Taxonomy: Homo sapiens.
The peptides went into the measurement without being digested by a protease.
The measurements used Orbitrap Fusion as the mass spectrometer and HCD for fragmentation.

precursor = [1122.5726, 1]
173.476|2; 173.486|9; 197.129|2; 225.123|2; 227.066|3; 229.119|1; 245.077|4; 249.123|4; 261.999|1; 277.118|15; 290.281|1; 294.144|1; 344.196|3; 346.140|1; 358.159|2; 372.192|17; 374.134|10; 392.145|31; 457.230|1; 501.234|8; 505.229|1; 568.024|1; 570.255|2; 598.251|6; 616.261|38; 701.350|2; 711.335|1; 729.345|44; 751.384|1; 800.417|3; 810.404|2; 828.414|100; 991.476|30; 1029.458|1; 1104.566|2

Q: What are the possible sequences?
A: (-17.03)-QLFEDLVYL
ID confidence: 0.99

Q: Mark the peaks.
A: 828.414 = b7, 729.345 = b6, 616.261 = b5, 392.145 = FED internal, 991.476 = b8, 372.192 = b3, 277.118 = FE internal, 374.134 = FED-H2O internal, 501.234 = b4, 598.251 = b5-H2O, 249.123 = FE-CO internal, 245.077 = ED internal, 344.196 = a3, 800.417 = a7, 227.066 = ED-H2O internal, 701.350 = a6, 1104.566 = precursor-H2O, 225.123 = b2, 810.404 = b7-H2O, 197.129 = a2, 358.159 = EDL internal, 229.119 = DL internal, 711.335 = b6-H2O, 457.230 = EDLV internal, 751.384 = y6, 505.229 = LFED internal

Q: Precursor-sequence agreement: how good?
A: Since the calculated m/z is 1122.5718, the error works out to +0.8 ppm.

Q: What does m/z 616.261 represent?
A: Peak m/z 616.261 -> b5: the first 5 residues (QLFED), charge 1+.

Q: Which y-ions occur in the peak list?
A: y6.

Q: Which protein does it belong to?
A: Serine/threonine-protein kinase ATR (ATR, Q13535), residues 151 to 159.